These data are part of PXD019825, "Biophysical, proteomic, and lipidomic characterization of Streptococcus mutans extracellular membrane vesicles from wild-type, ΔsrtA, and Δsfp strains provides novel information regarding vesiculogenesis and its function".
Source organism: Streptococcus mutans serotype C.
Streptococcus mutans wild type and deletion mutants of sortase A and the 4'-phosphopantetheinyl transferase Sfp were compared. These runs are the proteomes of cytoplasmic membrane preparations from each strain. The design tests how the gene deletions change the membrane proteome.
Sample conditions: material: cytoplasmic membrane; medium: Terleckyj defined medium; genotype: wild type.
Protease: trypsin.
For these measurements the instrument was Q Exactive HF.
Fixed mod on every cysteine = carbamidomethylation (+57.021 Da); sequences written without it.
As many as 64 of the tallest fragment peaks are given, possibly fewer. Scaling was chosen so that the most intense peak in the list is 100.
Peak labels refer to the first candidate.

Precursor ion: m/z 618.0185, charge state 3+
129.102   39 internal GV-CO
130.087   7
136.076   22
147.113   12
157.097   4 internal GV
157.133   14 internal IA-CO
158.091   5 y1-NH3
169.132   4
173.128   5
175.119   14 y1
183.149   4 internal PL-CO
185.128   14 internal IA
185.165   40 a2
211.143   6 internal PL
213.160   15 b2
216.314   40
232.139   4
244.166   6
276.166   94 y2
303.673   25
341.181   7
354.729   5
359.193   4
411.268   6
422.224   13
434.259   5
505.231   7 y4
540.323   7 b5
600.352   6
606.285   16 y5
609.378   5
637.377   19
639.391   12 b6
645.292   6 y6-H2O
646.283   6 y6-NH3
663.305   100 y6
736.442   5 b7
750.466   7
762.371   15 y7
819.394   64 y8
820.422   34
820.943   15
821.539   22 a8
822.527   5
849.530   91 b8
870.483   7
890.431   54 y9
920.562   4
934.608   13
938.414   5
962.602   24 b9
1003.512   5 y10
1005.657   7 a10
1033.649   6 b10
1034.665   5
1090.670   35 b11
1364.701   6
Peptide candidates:
* IVNGRVPLIAGVGTNDTR [99%]
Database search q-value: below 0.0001; Organism: Streptococcus mutans; Observed mass: 1851.034 Da